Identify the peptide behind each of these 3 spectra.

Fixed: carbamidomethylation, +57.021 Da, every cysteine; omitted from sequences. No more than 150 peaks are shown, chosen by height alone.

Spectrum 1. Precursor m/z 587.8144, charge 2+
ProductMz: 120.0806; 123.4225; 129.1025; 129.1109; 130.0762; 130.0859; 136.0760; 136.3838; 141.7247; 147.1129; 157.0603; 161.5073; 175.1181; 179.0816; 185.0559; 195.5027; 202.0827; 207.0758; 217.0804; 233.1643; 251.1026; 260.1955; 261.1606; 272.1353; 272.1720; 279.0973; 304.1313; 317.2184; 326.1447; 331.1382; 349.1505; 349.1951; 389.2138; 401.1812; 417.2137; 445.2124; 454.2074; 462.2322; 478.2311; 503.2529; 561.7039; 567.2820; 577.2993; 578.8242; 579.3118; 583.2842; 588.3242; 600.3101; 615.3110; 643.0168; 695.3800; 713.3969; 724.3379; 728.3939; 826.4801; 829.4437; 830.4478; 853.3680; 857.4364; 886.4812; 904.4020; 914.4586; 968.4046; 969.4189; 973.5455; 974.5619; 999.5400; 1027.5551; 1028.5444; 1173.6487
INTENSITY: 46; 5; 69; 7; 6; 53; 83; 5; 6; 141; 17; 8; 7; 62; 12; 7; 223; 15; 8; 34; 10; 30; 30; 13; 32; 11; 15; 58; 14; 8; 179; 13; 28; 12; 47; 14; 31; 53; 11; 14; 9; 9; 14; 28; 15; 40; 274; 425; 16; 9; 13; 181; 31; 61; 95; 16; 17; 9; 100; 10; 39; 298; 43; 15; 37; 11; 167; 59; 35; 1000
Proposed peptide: SNFLLPNNQK
Est. probability: 99%
From protein: Dipeptidyl peptidase 3 (LOC113495042, A0A7E5VMK3)
Residues: 51-60
Ions assigned: Imm-F at 120.0806, y_1-H2O at 129.1025, y_1-NH3 at 130.0859, y_1 at 147.1129, b_2-NH3 at 185.0559, b_2 at 202.0827, int PNN at 326.1447, b_3-H2O at 331.1382, b_3 at 349.1505, y_3 at 389.2138, b_4-NH3 at 445.2124, int PNNQ at 454.2074, b_4 at 462.2322, y_4 at 503.2529, y_5-NH3 at 583.2842, y_5 at 600.3101, y_6 at 713.3969, y_7 at 826.4801, y_8 at 973.5455

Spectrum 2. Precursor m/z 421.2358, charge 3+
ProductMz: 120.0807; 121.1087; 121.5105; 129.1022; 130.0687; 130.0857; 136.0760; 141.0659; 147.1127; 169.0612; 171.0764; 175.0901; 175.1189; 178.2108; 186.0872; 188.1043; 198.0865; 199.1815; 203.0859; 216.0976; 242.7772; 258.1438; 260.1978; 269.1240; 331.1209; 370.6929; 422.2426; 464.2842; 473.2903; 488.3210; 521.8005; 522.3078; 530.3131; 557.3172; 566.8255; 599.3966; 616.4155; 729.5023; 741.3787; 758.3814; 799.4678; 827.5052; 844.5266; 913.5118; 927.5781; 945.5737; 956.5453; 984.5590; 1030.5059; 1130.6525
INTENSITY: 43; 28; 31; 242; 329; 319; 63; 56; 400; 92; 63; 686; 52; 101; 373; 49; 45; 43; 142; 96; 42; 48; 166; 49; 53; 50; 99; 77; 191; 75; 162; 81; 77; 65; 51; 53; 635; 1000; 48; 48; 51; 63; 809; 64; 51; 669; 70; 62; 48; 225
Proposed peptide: MANTDLSRLLK
Est. probability: 99%
Ions assigned: y_1-H2O at 129.1022, y_1-NH3 at 130.0857, y_1 at 147.1127, a_2 at 175.0901, int AN at 186.0872, int NT-CO at 188.1043, int NT-H2O at 198.0865, b_2 at 203.0859, int NT at 216.0976, y_2 at 260.1978, y_8-H2O++ at 464.2842, y_8++ at 473.2903, y_9-NH3++ at 521.8005, y_9++ at 530.3131, y_10-NH3++ at 557.3172, y_5 at 616.4155, y_6 at 729.5023, y_7-NH3 at 827.5052, y_7 at 844.5266, y_8 at 945.5737, y_10 at 1130.6525

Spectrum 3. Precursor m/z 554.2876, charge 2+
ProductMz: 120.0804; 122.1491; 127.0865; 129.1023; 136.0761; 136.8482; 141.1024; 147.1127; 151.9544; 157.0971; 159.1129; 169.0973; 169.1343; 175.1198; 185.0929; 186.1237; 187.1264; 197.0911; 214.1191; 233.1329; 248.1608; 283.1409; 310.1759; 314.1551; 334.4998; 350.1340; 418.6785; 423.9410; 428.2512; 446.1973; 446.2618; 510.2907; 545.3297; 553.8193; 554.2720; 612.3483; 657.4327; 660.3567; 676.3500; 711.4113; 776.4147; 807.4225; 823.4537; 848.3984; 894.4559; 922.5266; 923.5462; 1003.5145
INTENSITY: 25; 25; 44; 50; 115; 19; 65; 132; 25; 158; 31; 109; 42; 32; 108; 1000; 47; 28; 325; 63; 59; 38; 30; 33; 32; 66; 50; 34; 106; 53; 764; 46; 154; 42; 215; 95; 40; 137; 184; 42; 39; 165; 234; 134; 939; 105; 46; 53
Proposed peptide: NVSFDVPTTK
Est. probability: 99%
From protein: Unconventional prefoldin RPB5 interactor 1 (LOC113496664, A0A7E5VTT4)
Residues: 243-252
Ions assigned: Imm-F at 120.0804, y_1-H2O at 129.1023, y_1 at 147.1127, a_2 at 186.1237, a_2 isotope at 187.1264, b_2-NH3 at 197.0911, b_2 at 214.1191, y_2 at 248.1608, b_3-H2O at 283.1409, int SFD at 350.1340, y_4-H2O at 428.2512, y_4 at 446.2618, y_5 at 545.3297, y_6 at 660.3567, y_7 at 807.4225, y_8 at 894.4559

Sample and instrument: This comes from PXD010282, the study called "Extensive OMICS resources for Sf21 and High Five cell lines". Organisms in this study: Spodoptera frugiperda and Trichoplusia ni. Proteins were cut into peptides with trypsin. Processing: isotope clusters collapsed and converted to charge 1; other peaks left as measured.